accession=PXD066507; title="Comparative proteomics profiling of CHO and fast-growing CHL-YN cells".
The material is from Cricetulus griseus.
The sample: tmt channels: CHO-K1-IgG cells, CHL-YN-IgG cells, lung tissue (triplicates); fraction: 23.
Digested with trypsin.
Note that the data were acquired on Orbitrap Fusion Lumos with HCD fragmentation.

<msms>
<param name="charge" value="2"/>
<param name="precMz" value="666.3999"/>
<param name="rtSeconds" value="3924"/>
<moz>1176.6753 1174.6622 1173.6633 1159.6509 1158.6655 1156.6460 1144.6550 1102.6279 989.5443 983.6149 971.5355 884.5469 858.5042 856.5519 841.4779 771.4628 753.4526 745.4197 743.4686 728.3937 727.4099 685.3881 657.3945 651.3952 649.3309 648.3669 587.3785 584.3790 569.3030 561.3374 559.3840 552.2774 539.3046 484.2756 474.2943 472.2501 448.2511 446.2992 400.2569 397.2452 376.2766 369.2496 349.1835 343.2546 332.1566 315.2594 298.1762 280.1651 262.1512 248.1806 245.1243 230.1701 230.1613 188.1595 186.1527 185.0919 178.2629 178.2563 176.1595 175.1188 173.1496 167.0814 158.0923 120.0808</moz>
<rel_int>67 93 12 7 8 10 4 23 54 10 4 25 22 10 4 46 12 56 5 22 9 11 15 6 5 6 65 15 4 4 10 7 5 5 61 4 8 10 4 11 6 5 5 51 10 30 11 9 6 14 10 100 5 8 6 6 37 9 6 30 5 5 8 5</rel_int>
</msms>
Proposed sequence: (tmt)-LMLPSLVSSR (confidence 99%)
Modified residues: a TMT 6/10/11-plex tag on the N-terminus | Monoisotopic mass: 1330.7845 Da | Precursor mass error: +0.5 ppm | Matched intensity: 66% | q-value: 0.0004 | Neutral mass: 1330.785 Da
Annotated peaks: y1 = 175.1188, y2 = 262.1512, y3 = 349.1835, y4 = 448.2511, y5 = 561.3374, y6 = 648.3669, y7 = 745.4197, y8 = 858.5042, y9 = 989.5443, b1 = 343.2546, b2 = 474.2943, b3 = 587.3785, b5 = 771.4628, b6 = 884.5469, b7 = 983.6149, y1-NH3 = 158.0923, y2-NH3 = 245.1243, y3-NH3 = 332.1566, y7-H2O = 727.4099, y7-NH3 = 728.3937, y8-NH3 = 841.4779, y9-H2O = 971.5355, b5-H2O = 753.4526, a1 = 315.2594, a2 = 446.2992, a3 = 559.3840, a5 = 743.4686, a6 = 856.5519, prec-H2O++ = 657.3945, int(PS-H2O) = 167.0814, int(PS) = 185.0919, int(LPS-H2O) = 280.1651, int(LPS) = 298.1762, int(PSLV) = 397.2452, int(PSLVS) = 484.2756, tag ion = 230.1701